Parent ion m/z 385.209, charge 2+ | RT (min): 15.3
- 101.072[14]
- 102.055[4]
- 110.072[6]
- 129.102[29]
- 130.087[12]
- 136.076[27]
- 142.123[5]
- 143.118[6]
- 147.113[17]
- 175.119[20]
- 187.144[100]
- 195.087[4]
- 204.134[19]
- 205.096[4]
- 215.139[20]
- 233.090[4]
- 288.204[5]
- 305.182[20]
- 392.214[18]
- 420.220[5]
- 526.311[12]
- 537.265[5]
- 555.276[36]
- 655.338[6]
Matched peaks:
- y1 +K, 147.113
- y2 +G, 204.134
- y3 +T, 305.182
- y4 +S, 392.214
- y5 +Y, 555.276
- b2 +TI, 215.139
- y1-H2O, 129.102
- y1-NH3, 130.087
- y5-H2O, 537.265
- a2, 187.144
- imm Y, 136.076
Best match: TIYSTGK
Assignment confidence: 0.99
Modified residues: none; Elemental formula: C34H56N8O12; Calculated mass: 768.4018 Da; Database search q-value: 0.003; Species: Homo sapiens; Observed mass: 768.403 Da; Specificity: one end was not made by the enzyme

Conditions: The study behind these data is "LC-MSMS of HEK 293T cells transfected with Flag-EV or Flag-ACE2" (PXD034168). The sample material stems from Homo sapiens. The sample: strain: HEK293T; material: cell lysate; genotype: Flag-ACE2 overexpression; treatment: bait: Flag-ACE2; extract: anti-FLAG M2 immunoprecipitation, whole gel lane. Digestion of the proteins employed trypsin. Instrument and fragmentation method: Q Exactive HF, HCD.